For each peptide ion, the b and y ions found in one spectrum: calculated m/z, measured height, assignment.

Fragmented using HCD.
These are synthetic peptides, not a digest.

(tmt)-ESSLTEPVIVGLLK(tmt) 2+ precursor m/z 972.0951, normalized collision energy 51
1) 359.213; 76 "b1"
2) 376.276; 36 "y1"
3) 446.245; 62 "b2"
4) 489.360; 15 "y2"
5) 533.277; 100 "b3"
6) 602.444; 3 "y3"
7) 646.361; 44 "b4"
8) 659.465; 8 "y4"
9) 747.409; 25 "b5"
10) 758.534; 3 "y5"
11) 876.451; 24 "b6"
12) 973.504; 7 "b7"
13) 1072.572; 3 "b8"

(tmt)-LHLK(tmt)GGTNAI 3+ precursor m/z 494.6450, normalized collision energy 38
1) 132.102; 42 "y1"
2) 203.139; 22 "y2"
3) 240.660; 30 "b2++"
4) 297.202; 8 "b3++"
5) 343.254; 43 "b1"
6) 445.269; 7 "y7++"
7) 475.831; 58 "b4++"
8) 480.313; 71 "b2"
9) 504.342; 14 "b5++"
10) 532.853; 27 "b6++"
11) 583.377; 21 "b7++"
12) 593.397; 8 "b3"
13) 640.398; 100 "b8++"
14) 675.917; 13 "b9++"
15) 889.530; 1 "y7"

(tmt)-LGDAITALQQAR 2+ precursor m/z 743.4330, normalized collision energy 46
1) 175.119; 56 "y1"
2) 246.156; 12 "y2"
3) 343.254; 22 "b1"
4) 374.215; 9 "y3"
5) 400.276; 11 "b2"
6) 502.273; 8 "y4"
7) 515.303; 100 "b3"
8) 586.340; 71 "b4"
9) 615.357; 8 "y5"
10) 686.394; 10 "y6"
11) 699.424; 34 "b5"
12) 787.442; 9 "y7"
13) 800.472; 30 "b6"
14) 871.509; 21 "b7"
15) 900.526; 4 "y8"
16) 971.563; 30 "y9"
17) 984.593; 5 "b8"
18) 1086.590; 2 "y10"
19) 1112.651; 2 "b9"
20) 1143.612; 8 "y11"

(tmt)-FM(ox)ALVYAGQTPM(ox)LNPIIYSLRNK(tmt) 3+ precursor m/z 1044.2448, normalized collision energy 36
1) 376.276; 24 "y1"
2) 377.239; 18 "b1"
3) 490.319; 9 "y2"
4) 505.303; 4 "y6++"
5) 524.274; 10 "b2"
6) 595.311; 19 "b3"
7) 646.420; 5 "y3"
8) 666.914; 40 "y9++"
9) 708.395; 46 "b4"
10) 723.935; 15 "y10++"
11) 759.504; 5 "y4"
12) 780.477; 7 "y11++"
13) 807.464; 73 "b5"
14) 846.536; 15 "y5"
15) 902.521; 25 "y13++"
16) 953.045; 6 "y14++"
17) 970.527; 39 "b6"
18) 1009.599; 33 "y6"
19) 1041.564; 32 "b7"
20) 1098.586; 16 "b8"
21) 1122.683; 34 "y7"
22) 1162.635; 22 "y18++"
23) 1226.644; 20 "b9"
24) 1235.767; 14 "y8"
25) 1327.692; 23 "b10"
26) 1332.820; 100 "y9"
27) 1446.863; 37 "y10"
28) 1559.947; 12 "y11"

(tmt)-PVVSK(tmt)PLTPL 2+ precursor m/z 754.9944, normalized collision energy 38
1) 132.102; 2 "y1"
2) 229.155; 23 "y2"
3) 327.223; 2 "b1"
4) 330.202; 7 "y3"
5) 426.291; 21 "b2"
6) 485.328; 39 "b5++"
7) 525.360; 17 "b3"
8) 533.855; 6 "b6++"
9) 540.339; 5 "y5"
10) 590.397; 50 "b7++"
11) 612.392; 8 "b4"
12) 640.921; 100 "b8++"
13) 897.597; 4 "y6"
14) 969.650; 8 "b5"
15) 984.629; 6 "y7"
16) 1083.698; 9 "y8"
17) 1280.834; 6 "b8"

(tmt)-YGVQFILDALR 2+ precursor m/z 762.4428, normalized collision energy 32
1) 175.119; 35 "y1"
2) 288.203; 2 "y2"
3) 359.240; 100 "y3"
4) 393.234; 24 "b1"
5) 450.255; 11 "b2"
6) 474.267; 5 "y4"
7) 549.323; 21 "b3"
8) 587.351; 5 "y5"
9) 677.382; 20 "b4"
10) 700.435; 6 "y6"
11) 824.450; 26 "b5"
12) 847.504; 9 "y7"
13) 937.534; 26 "b6"
14) 975.562; 12 "y8"
15) 1050.619; 11 "b7"
16) 1074.631; 7 "y9"
17) 1131.652; 35 "y10"
18) 1165.646; 73 "b8"
19) 1236.683; 17 "b9"
20) 1349.767; 16 "b10"

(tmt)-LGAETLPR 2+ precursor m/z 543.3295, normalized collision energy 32
1) 175.119; 35 "y1"
2) 272.172; 35 "y2"
3) 343.254; 44 "b1"
4) 385.256; 8 "y3"
5) 400.276; 10 "b2"
6) 471.313; 17 "b3"
7) 486.303; 81 "y4"
8) 600.355; 82 "b4"
9) 615.346; 8 "y5"
10) 686.383; 9 "y6"
11) 701.403; 93 "b5"
12) 743.405; 84 "y7"
13) 814.487; 100 "b6"
14) 911.540; 17 "b7"

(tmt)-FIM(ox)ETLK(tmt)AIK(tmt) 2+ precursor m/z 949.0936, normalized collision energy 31
1) 376.276; 100 "y1"
2) 377.239; 50 "b1"
3) 489.360; 30 "y2"
4) 490.323; 43 "b2"
5) 560.397; 43 "y3"
6) 566.397; 19 "y6++"
7) 630.918; 8 "y7++"
8) 669.399; 9 "b7++"
9) 704.917; 21 "b8++"
10) 760.978; 14 "y9++"
11) 761.459; 45 "b9++"
12) 766.401; 18 "b4"
13) 867.448; 14 "b5"
14) 980.532; 10 "b6"
15) 1030.739; 19 "y5"
16) 1131.786; 29 "y6"
17) 1260.829; 16 "y7"
18) 1337.790; 16 "b7"
19) 1407.865; 14 "y8"
20) 1408.827; 20 "b8"
21) 1520.949; 12 "y9"
22) 1521.911; 29 "b9"

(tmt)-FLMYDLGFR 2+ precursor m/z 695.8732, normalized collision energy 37
1) 175.119; 25 "y1"
2) 322.187; 2 "y2"
3) 377.239; 27 "b1"
4) 379.209; 5 "y3"
5) 490.323; 23 "b2"
6) 492.293; 100 "y4"
7) 607.320; 4 "y5"
8) 621.363; 22 "b3"
9) 770.383; 6 "y6"
10) 784.427; 9 "b4"
11) 899.453; 73 "b5"
12) 901.424; 12 "y7"
13) 1012.538; 7 "b6"
14) 1014.508; 18 "y8"
15) 1069.559; 16 "b7"

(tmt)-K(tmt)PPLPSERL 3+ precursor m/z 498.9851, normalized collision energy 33
1) 132.102; 3 "y1"
2) 288.203; 14 "y2"
3) 294.218; 100 "b1++"
4) 301.169; 5 "y5++"
5) 342.744; 14 "b2++"
6) 391.270; 2 "b3++"
7) 406.237; 2 "y7++"
8) 447.812; 61 "b4++"
9) 454.764; 42 "y8++"
10) 504.278; 2 "y4"
11) 539.855; 9 "b6++"
12) 587.428; 29 "b1"
13) 601.330; 35 "y5"
14) 604.376; 26 "b7++"
15) 811.467; 11 "y7"
16) 894.618; 1 "b4"
17) 908.520; 49 "y8"

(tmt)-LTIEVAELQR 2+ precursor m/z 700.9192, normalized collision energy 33
1) 175.119; 92 "y1"
2) 303.178; 8 "y2"
3) 343.254; 100 "b1"
4) 416.262; 70 "y3"
5) 444.302; 45 "b2"
6) 545.304; 7 "y4"
7) 557.386; 22 "b3"
8) 616.341; 15 "y5"
9) 686.429; 64 "b4"
10) 715.410; 37 "y6"
11) 785.497; 35 "b5"
12) 844.452; 22 "y7"
13) 856.534; 28 "b6"
14) 957.536; 21 "y8"
15) 985.577; 52 "b7"
16) 1058.584; 55 "y9"
17) 1098.661; 16 "b8"
18) 1226.719; 10 "b9"

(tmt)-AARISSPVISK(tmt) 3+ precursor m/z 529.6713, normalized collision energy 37
1) 264.676; 16 "b3++"
2) 301.207; 4 "b1"
3) 321.218; 1 "b4++"
4) 364.734; 8 "b5++"
5) 372.244; 4 "b2"
6) 376.276; 23 "y1"
7) 386.760; 7 "y5++"
8) 408.250; 17 "b6++"
9) 456.777; 10 "b7++"
10) 463.308; 85 "y2"
11) 506.311; 35 "b8++"
12) 528.346; 2 "b3"
13) 530.334; 100 "y8++"
14) 562.853; 20 "b9++"
15) 576.392; 76 "y3"
16) 606.369; 8 "b10++"
17) 643.903; 4 "y10++"
18) 675.460; 17 "y4"
19) 728.462; 2 "b5"
20) 772.513; 35 "y5"
21) 815.494; 5 "b6"
22) 859.545; 5 "y6"
23) 946.577; 6 "y7"
24) 1011.615; 13 "b8"
25) 1059.661; 3 "y8"
26) 1124.699; 7 "b9"
27) 1211.731; 2 "b10"

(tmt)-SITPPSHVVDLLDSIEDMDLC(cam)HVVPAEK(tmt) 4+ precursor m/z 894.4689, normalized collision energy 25
1) 337.208; 15 "y4++"
2) 376.276; 27 "y1"
3) 475.269; 71 "b7++"
4) 524.803; 100 "b8++"
5) 531.334; 10 "b3"
6) 574.337; 50 "b9++"
7) 631.851; 88 "b10++"
8) 641.363; 9 "y9++"
9) 673.408; 100 "y4"
10) 688.393; 72 "b11++"
11) 744.935; 50 "b12++"
12) 772.477; 38 "y5"
13) 802.448; 37 "b13++"
14) 812.472; 8 "b6"
15) 821.910; 12 "y12++"
16) 845.964; 25 "b14++"
17) 886.431; 40 "y13++"
18) 902.110; 12 "b22+++"
19) 935.133; 38 "b23+++"
20) 942.974; 18 "y14++"
21) 967.028; 16 "b16++"
22) 968.156; 50 "b24+++"
23) 986.490; 30 "y15++"
24) 1024.541; 20 "b17++"
25) 1044.003; 66 "y16++"
26) 1100.545; 43 "y17++"
27) 1157.087; 17 "y18++"
28) 1214.600; 42 "y19++"
29) 1264.135; 55 "y20++"
30) 1451.730; 15 "b24++"